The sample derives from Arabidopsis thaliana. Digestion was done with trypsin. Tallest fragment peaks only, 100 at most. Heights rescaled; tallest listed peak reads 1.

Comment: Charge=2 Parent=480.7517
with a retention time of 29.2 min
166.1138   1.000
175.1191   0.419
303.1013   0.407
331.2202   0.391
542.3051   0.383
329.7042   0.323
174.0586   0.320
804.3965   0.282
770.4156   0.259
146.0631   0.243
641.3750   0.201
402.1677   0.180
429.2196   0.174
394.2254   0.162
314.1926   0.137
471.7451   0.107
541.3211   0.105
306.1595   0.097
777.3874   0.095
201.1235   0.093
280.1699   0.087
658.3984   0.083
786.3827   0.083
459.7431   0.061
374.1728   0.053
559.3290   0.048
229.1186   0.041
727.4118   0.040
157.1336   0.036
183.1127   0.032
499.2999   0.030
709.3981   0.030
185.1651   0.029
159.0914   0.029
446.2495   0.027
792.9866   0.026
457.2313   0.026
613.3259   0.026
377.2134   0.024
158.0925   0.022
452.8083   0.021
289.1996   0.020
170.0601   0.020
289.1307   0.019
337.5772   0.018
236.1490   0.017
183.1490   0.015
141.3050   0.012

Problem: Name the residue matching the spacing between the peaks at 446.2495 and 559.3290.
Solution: A gap of 113.0795 fits leucine or isoleucine (L/I), residue mass 113.0841.

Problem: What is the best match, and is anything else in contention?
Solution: {"[Acetyl]-MEVLDRR": "high"}

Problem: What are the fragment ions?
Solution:
y1	175.1191
y2	331.2202
y3	446.2495
y4	559.3290
y4 2+	280.1699
y5	658.3984
y5 2+	329.7042
y6 2+	394.2254
b1	174.0586
b2	303.1013
b3	402.1677
b6	786.3827
y1-NH3	158.0925
y2-NH3	314.1926
y3-NH3	429.2196
y4-H2O	541.3211
y4-NH3	542.3051
y5-NH3	641.3750
y6-NH3	770.4156
a1	146.0631
a3	374.1728
precursor-H2O 2+	471.7451
int(EV-CO)	201.1235
int(EV)	229.1186
int(EVLD)	457.2313

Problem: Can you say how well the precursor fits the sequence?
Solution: The calculated m/z equals 480.7502; accordingly, the error equals +3.1 ppm.